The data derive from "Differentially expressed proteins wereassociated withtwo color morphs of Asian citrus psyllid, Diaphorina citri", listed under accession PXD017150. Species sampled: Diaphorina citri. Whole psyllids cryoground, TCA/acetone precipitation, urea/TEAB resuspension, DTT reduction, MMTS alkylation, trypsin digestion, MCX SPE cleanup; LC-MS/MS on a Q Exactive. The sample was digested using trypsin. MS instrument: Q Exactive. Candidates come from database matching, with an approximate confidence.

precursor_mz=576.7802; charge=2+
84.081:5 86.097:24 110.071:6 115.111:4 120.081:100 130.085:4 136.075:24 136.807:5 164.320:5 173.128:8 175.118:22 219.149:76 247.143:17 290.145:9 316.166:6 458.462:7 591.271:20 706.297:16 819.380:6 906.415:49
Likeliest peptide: FVSLDTAEDR - 99%
Precursor mass error: -0.0 ppm
Species: Diaphorina citri
Fragment assignments: 175.118 = y1, 290.145 = y2, 591.271 = y5, 706.297 = y6, 819.380 = y7, 906.415 = y8, 247.143 = b2, 316.166 = b3-H2O, 219.149 = a2, 86.097 = imm(L/I), 120.081 = imm(F)